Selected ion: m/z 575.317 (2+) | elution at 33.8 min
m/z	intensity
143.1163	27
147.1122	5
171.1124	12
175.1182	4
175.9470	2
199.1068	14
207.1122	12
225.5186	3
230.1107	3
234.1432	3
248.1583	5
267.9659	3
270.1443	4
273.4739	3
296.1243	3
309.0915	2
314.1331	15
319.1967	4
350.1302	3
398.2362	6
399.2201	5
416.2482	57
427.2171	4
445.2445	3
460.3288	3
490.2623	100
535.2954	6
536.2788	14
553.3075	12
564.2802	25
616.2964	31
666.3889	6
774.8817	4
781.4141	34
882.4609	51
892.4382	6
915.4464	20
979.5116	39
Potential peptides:
1. GIPTDLHPATK: secure
Modifications: none | Intensity explained: 77% | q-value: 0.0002 | Precursor neutral mass: 1148.619 Da
What each peak is:
143.1163	27	a2
147.1122	5	y1
171.1124	12	b2
175.1182	4	unknown
175.9470	2	unknown
199.1068	14	internal PT
207.1122	12	unknown
225.5186	3	unknown
230.1107	3	unknown
234.1432	3	unknown
248.1583	5	y2
267.9659	3	unknown
270.1443	4	internal PAT
273.4739	3	unknown
296.1243	3	internal PTD-H2O
309.0915	2	unknown
314.1331	15	internal PTD
319.1967	4	y3
350.1302	3	unknown
398.2362	6	y4-H2O
399.2201	5	y4-NH3
416.2482	57	y4
427.2171	4	internal IPTD
445.2445	3	unknown
460.3288	3	unknown
490.2623	100	y9²⁺
535.2954	6	y5-H2O
536.2788	14	y5-NH3
553.3075	12	y5
564.2802	25	unknown
616.2964	31	unknown
666.3889	6	y6
774.8817	4	unknown
781.4141	34	y7
882.4609	51	y8
892.4382	6	unknown
915.4464	20	unknown
979.5116	39	y9

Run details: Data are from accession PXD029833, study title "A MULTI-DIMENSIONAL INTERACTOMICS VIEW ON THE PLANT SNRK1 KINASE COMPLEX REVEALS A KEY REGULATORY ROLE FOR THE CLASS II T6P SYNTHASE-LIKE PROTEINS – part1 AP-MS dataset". In terms of species, the sample is from Arabidopsis thaliana. Protein cleavage by trypsin.